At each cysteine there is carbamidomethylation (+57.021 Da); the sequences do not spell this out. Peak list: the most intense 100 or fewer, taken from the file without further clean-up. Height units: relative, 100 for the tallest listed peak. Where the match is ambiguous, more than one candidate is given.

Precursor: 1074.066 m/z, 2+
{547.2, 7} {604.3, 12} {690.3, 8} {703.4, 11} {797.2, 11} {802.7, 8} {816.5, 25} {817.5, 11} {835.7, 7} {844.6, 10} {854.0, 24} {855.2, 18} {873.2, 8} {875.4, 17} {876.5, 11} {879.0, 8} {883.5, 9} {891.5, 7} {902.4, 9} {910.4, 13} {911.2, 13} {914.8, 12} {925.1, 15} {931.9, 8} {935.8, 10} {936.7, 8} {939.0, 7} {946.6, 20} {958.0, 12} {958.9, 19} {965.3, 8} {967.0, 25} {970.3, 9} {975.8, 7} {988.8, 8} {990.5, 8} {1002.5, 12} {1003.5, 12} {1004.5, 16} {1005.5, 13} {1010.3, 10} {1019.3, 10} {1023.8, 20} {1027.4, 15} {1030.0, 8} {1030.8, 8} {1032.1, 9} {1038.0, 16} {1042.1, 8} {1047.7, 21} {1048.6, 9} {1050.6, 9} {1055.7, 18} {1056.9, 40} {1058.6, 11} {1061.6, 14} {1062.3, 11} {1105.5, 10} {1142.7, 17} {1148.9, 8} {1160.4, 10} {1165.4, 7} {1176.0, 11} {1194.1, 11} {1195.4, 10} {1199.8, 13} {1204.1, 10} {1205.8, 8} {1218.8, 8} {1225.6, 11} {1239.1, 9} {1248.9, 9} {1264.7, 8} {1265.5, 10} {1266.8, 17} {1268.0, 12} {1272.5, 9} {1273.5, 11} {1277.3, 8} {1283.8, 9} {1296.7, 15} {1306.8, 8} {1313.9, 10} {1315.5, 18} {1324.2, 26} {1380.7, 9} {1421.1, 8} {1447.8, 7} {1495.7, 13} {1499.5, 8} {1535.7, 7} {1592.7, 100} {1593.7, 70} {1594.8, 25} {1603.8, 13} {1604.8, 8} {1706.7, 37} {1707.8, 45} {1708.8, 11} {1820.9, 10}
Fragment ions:
ion	m/z
y5	604.3
y6	703.4
y7	816.5
y9	1002.5
y10	1165.4
y11	1266.8
y12	1380.7
y13	1495.7
y14	1592.7
y15	1706.7
y15++	854.0
y17++	967.0
y18++	1023.8
y7 13C	817.5
y14 13C	1593.7
y15 13C	1707.8
Peptide call: TLIINPDNTYSVLVDNVEK
Probability correct: 0.99
Next best: none
PTMs: none | Molecular formula: C95H155N23O33 | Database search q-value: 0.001 | From protein: Calreticulin (KP509_13G021500, A0A8T2TC30) | Measured neutral mass: 2146.117 Da | Peptide ends: one end was not made by the enzyme

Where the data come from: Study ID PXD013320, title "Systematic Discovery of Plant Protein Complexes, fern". This one is from Ceratopteris richardii. The proteins underwent trypsin digestion. Mass spectrometer: Orbitrap Fusion. Expect fragment mass errors of up to 0.5 m/z.